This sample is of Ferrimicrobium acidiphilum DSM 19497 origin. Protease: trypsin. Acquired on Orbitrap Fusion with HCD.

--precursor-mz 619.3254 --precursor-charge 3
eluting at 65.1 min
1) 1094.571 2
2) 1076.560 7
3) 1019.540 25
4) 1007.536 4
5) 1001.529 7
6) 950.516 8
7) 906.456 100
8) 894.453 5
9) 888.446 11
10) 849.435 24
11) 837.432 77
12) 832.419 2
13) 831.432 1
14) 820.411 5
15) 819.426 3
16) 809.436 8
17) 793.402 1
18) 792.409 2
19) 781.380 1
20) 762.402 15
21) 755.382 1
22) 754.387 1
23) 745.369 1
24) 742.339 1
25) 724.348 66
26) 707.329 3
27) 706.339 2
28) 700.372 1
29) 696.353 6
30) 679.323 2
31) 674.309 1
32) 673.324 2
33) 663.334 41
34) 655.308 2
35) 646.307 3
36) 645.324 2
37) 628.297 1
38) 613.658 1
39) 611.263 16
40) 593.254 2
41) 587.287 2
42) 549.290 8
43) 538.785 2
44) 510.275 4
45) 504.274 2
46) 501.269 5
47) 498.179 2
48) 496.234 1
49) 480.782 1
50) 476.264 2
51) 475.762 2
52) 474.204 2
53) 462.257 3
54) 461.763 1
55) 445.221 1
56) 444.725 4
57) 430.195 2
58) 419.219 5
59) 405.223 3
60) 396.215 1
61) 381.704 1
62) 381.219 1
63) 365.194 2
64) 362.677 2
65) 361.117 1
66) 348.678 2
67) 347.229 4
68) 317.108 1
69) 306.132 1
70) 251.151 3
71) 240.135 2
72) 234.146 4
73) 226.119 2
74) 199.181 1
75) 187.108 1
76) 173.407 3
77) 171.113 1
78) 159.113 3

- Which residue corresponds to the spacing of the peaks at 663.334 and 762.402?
  Observed 99.068, residue mass 99.068, matched to valine (V).

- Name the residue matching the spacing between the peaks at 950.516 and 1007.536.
  Taking the difference yields 57.020, in agreement with glycine (G), residue mass 57.021.

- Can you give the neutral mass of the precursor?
  A neutral mass of 1854.954 Da follows from (m/z − 1.00728) × 3.

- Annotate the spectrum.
  y2 +SK: 234.146
y3 +L: 347.229
y4 +D: 462.257
y5 +S: 549.290
y6 +N: 663.334
y7 +V: 762.402
y7 2+: 381.704
y8 +S: 849.435
y9 +G: 906.456
y10 +L: 1019.540
y10 2+: 510.275
b2 +IH: 251.151
b3 +N: 365.194
b4 +M: 496.234
b5 +D: 611.263
b5 2+: 306.132
b6 +L: 724.348
b6 2+: 362.677
b7 +L: 837.432
b7 2+: 419.219
b8 +L: 950.516
b8 2+: 475.762
b9 +G: 1007.536
b9 2+: 504.274
b10 +S: 1094.571
b14 2+: 755.382
y6-H2O: 645.324
y6-NH3: 646.307
y7-NH3: 745.369
y8-H2O: 831.432
y9-H2O: 888.446
y9-H2O 2+: 444.725
y10-H2O: 1001.529
y10-H2O 2+: 501.269
b5-H2O: 593.254
b6-H2O: 706.339
b7-H2O: 819.426
b7-NH3: 820.411
b10-H2O: 1076.560
b10-H2O 2+: 538.785
a6: 696.353
a7: 809.436
int SV-CO: 159.113
int LG: 171.113
int SV: 187.108
int NSD: 317.108
int NMD: 361.117
int NSDL: 430.195
int NMDL: 474.204
int HNMD: 498.179
b8 2+ isotope: 476.264

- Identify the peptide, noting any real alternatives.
  IHNMDLLLGSVNSDLSK (secure)

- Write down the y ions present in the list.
  y2, y3, y4, y5, y6, y7, y8, y9 and y10.

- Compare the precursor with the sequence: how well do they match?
  The calculated m/z comes out at 619.3243, for an error of +1.8 ppm.

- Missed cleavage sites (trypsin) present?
  Missed cleavages: none.